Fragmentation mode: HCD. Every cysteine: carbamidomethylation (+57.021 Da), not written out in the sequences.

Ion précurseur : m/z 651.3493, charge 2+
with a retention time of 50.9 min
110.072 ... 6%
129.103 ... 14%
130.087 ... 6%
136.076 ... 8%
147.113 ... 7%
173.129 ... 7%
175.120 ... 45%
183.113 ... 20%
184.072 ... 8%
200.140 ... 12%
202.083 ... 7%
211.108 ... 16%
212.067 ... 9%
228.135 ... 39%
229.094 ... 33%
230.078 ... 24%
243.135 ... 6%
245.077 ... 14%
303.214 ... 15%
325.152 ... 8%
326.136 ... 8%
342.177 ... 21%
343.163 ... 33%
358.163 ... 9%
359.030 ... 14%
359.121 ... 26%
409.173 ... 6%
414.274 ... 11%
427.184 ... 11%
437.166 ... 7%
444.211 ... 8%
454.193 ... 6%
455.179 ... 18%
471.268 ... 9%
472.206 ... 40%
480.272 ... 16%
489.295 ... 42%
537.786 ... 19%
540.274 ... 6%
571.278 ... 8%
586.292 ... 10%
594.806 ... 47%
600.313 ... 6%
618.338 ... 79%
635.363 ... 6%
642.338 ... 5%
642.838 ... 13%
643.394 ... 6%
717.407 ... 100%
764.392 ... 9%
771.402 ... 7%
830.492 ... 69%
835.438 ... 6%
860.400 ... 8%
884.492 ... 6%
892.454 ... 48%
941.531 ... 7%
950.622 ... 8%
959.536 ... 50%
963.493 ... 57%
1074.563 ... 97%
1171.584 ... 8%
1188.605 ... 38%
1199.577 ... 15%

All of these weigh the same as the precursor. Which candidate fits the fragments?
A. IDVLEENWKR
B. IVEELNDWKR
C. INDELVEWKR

Option: C; peptide: INDELVEWKR. b and y ions that find a matching peak: 5 for A, 5 for B and 15 for C.

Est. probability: 0.99
Peaks accounted for: 175.12 y(1) | 200.14 a(2) | 202.08 internal ND-CO | 211.11 b(2)-NH3 | 228.14 b(2) | 230.08 internal ND | 243.14 internal EL | 245.08 internal DE | 303.21 y(2) | 325.15 b(3)-H2O | 326.14 b(3)-NH3 | 343.16 b(3) | 358.16 internal DEL | 359.12 internal NDE | 444.21 a(4) | 454.19 b(4)-H2O | 455.18 b(4)-NH3 | 471.27 y(7)-H2O^2 | 472.21 b(4) | 480.27 y(7)^2 | 489.30 y(3) | 537.79 y(8)^2 | 586.29 y(9)-NH3^2 | 594.81 y(9)^2 | 618.34 y(4) | 642.34 parent-H2O^2 | 642.84 parent-NH3^2 | 717.41 y(5) | 830.49 y(6) | 941.53 y(7)-H2O | 959.54 y(7) | 1074.56 y(8) | 1171.58 y(9)-NH3 | 1188.61 y(9)